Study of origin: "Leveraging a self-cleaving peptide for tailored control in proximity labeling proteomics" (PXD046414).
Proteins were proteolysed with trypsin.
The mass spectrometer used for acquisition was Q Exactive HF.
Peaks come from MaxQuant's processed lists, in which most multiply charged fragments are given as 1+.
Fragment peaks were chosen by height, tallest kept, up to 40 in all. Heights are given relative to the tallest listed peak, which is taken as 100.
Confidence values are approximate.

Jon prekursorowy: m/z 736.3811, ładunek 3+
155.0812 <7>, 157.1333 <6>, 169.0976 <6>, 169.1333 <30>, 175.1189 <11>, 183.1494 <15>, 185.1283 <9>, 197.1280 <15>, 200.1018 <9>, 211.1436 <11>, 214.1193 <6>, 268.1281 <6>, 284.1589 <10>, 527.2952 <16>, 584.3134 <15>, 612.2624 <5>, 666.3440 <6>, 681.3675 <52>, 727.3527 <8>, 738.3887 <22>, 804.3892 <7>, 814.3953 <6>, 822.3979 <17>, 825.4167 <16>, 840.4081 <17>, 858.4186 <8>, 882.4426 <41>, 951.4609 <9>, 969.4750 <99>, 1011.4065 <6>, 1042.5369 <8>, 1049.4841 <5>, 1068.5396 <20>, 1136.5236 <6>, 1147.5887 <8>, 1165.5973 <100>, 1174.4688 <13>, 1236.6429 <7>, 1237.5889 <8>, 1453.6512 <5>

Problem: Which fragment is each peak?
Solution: y1 (175.1189); y5 (527.2952); y6 (584.3134); y7 (681.3675); y8 (738.3887); y9 (825.4167); y10 (882.4426); y11 (969.4750); y12 (1068.5396); y13 (1165.5973); y14 (1236.6429); b2 (211.1436); b9 (858.4186); b11 (1042.5369); y11-H2O (951.4609); y13-H2O (1147.5887); b7-H2O (666.3440); b9-H2O (840.4081); a2 (183.1494); internal-GP (155.0812); internal-LA-CO (157.1333); internal-AP (169.0976); internal-PV-CO (169.1333); internal-LA (185.1283); internal-PV (197.1280); internal-PVS (284.1589)

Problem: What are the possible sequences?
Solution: PLPTSSTSSLAPVSGSGPGPSPAR - 99%

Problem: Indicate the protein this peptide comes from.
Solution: E1A-binding protein p400 (EP400, Q96L91), residues 697 to 720.